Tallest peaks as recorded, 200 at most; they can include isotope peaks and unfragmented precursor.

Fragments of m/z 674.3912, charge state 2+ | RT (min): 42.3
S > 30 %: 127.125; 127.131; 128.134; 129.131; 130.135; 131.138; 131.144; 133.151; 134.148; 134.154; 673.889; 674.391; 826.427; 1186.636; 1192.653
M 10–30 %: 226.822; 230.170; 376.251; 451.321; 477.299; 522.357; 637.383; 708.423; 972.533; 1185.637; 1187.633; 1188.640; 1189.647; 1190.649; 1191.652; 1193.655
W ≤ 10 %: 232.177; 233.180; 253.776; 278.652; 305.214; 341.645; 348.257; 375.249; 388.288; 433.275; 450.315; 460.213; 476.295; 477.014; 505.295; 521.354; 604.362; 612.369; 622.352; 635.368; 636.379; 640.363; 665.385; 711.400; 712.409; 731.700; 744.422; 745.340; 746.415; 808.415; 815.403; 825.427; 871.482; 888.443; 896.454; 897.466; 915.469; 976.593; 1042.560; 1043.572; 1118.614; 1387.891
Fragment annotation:
451.321 y1+
522.357 y2+
637.383 y3+
708.423 y4+
871.482 y5+
972.533 y6+
376.251 b1+
477.299 b2+
640.363 b3+
711.400 b4+
826.427 b5+
897.466 b6+
622.352 b3-H2O+
808.415 b5-H2O+
348.257 a1+
612.369 a3+
665.385 prec-H2O++
674.391 prec++
305.214 intact tag
127.125 tag reporter
127.131 tag reporter
128.134 tag reporter
129.131 tag reporter
130.135 tag reporter
131.138 tag reporter
131.144 tag reporter
133.151 tag reporter
134.148 tag reporter
134.154 tag reporter
712.409 b4+ 13C
Top candidate: [+304.2071]-ATYADAK[+304.2071]
Confidence in the match: 99%
Other possibilities: n/a
Modifications: a TMTpro tag on the N-terminus and a TMTpro tag on K7
Error: -0.9 ppm
Cleavages seen: 6 of 6
Organism: Bdellovibrio bacteriovorus
Precursor neutral mass: 1346.768 Da
Stretches of unproven order: none

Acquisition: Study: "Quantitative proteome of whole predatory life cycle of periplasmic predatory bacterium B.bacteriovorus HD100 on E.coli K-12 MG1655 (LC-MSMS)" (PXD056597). The sample was prepared from Bdellovibrio bacteriovorus HD100. The sample: strain: HD100 and K-12 MG1655; material: cell pellet; genotype: wild type; medium: Ca/HEPES buffer. Proteins were cut into peptides with trypsin. These spectra were measured on Orbitrap Fusion Lumos.